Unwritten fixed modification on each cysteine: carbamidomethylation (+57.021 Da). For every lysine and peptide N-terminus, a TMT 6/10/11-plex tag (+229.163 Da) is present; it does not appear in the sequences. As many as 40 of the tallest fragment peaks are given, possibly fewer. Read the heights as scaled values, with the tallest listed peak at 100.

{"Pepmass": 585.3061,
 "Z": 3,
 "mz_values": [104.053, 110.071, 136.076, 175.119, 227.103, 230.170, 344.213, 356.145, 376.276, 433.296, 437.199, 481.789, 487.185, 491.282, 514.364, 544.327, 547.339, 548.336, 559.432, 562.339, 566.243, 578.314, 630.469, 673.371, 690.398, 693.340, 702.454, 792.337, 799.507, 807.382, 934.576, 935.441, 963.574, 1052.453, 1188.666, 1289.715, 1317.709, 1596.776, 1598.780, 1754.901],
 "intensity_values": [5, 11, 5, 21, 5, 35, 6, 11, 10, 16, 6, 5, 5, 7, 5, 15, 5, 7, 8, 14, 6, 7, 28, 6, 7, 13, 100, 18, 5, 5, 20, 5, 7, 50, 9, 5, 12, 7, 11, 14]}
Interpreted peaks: 175.119 = y1, 437.199 = y3, 566.243 = y4, 792.337 = y6, 1052.453 = y8, 702.454 = b2, 799.507 = b3, 481.789 = b4++, 1188.666 = b6, 1317.709 = b7, 559.432 = a1, 1289.715 = a7, 227.103 = PE internal, 356.145 = PEE internal, 487.185 = PEEM internal, 104.053 = Imm-M, 136.076 = Imm-Y, 230.170 = intact tag
Leading candidate: KDPYPEEMMR
Posterior probability: 0.99
Elemental formula: C71[13C]8H126N16[15N]2O22S2
Monoisotopic mass: 1752.8945 Da
Source protein: Tight junction protein 1 (TJP1, Q07157)
Position in protein: 1005-1014
Species: Homo sapiens
Precursor neutral mass: 1752.896 Da

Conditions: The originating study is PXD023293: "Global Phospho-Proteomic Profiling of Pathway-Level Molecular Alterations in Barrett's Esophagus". The biological material was derived from Homo sapiens. Sample details: material: esophageal biopsy; multiplexed: Barrett's esophagus, paired adjacent normal and non-Barrett's control biopsies. The digest was prepared with trypsin. Recorded on Q Exactive HF-X. Note that fragments of known charge are reported as if singly charged.